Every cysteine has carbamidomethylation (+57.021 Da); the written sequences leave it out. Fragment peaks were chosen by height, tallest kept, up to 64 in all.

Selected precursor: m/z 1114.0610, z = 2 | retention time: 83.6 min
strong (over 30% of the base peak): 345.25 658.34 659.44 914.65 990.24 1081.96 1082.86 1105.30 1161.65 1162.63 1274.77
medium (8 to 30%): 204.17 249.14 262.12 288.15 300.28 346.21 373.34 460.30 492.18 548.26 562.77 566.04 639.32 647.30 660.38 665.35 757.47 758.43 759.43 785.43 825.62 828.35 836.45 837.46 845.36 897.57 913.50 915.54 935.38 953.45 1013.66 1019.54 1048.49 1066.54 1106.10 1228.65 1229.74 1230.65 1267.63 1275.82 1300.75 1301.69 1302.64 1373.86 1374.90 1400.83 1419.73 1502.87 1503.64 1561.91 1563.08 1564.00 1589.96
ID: TM[Oxidation]WGFSQVLPIDTFKDPTK
Confidence in the match: 99%
Not ruled out: none
Mods: oxidation on M2
Formula: C103H155N23O30S
Protein: MATH domain-containing protein (At3g20370, A0A384KW99)
Explained peaks:
mz,ion
345.25,y3
460.30,y4
836.45,y7
1161.65,y10
1274.77,y11
1373.86,y12
990.24,y17++
249.14,b2
492.18,b4
639.32,b5
953.45,b8
1066.54,b9
935.38,b8-H2O
1048.49,b9-H2O
1105.30,prec-H2O++
837.46,y7 iso1
1162.63,y10 iso1
1275.82,y11 iso1
1374.90,y12 iso1

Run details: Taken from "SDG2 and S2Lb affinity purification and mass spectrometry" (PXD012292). The sample derives from Arabidopsis thaliana. Affinity purification-mass spectrometry was used to identify proteins interacting with the Arabidopsis histone H3K4 methyltransferase SDG2 and the COMPASS-like subunit S2Lb. Immunoprecipitates from myc-SDG2 and S2Lb-GFP expressing seedlings were compared with wild-type seedling controls across biological replicates. Conditions of this sample: material: seedlings; time: 10 days old. The proteins had been digested by trypsin. Measured on Orbitrap Fusion. Fragment m/z values are accurate only to about 0.5.